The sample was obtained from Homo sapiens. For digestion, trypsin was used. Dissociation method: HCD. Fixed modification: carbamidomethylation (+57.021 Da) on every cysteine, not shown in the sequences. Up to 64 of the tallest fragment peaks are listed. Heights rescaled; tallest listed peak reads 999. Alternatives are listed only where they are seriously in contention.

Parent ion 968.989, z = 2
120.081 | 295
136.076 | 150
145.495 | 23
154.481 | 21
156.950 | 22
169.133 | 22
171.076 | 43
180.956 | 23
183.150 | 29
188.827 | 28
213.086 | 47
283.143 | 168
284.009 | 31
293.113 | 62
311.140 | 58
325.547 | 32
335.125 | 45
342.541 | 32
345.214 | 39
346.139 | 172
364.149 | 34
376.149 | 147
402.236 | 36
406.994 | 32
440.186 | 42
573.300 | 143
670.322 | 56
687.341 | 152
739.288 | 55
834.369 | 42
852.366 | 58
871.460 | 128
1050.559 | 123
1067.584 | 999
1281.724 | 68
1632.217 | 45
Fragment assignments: y3+ +PTK (345.214), y4+ +G (402.236), y6+ +GN (573.300), y7+ +N (687.341), y9+ +AI (871.460), y11+ +PV (1067.584), y13+ +TL (1281.724), b3+ +N[Deamidated]TF (364.149), y7-NH3+ (670.322), y11-NH3+ (1050.559), b3-H2O+ (346.139), b6-H2O+ (739.288), b7-H2O+ (852.366), FY-CO internal (283.143), YE internal (293.113), FY internal (311.140), F immonium (120.081), Y immonium (136.076)
Leading candidate: N[Deamidated]TFYETLPVAINGNGPTK
How sure: 90%
Share of listed intensity explained: 80%
Bond coverage: 8 of 17
Protein: Procollagen-lysine,2-oxoglutarate 5-dioxygenase 2 (PLOD2, O00469)
Position in protein: 242-259
Taxon: Homo sapiens